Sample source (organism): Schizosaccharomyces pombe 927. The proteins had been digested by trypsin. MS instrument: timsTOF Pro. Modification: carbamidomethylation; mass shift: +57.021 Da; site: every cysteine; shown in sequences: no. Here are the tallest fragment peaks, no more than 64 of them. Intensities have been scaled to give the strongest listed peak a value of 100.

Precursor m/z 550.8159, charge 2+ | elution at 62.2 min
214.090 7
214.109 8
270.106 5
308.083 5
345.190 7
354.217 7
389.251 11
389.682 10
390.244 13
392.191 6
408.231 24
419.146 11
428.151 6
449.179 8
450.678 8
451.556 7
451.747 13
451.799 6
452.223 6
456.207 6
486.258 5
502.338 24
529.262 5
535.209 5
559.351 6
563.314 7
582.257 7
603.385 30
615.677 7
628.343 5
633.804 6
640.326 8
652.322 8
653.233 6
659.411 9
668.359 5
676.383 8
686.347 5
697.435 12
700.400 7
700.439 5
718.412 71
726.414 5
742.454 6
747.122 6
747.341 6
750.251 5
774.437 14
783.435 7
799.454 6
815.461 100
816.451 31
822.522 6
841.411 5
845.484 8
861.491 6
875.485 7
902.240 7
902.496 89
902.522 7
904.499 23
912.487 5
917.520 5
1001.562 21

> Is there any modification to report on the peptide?
None to report.

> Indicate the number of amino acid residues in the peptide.
The peptide is 10 residues long.

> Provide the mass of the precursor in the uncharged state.
From (m/z − 1.00728) × 2 we get 1099.617 Da.

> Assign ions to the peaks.
389.25 [y3]; 502.34 [y4]; 603.39 [y5]; 718.41 [y6]; 815.46 [y7]; 408.23 [y7++]; 902.50 [y8]; 451.75 [y8++]; 1001.56 [y9]; 700.40 [y6-H2O]

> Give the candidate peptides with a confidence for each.
VVSPDTLLTR
Conf.: high, 99%

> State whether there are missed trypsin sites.
Zero.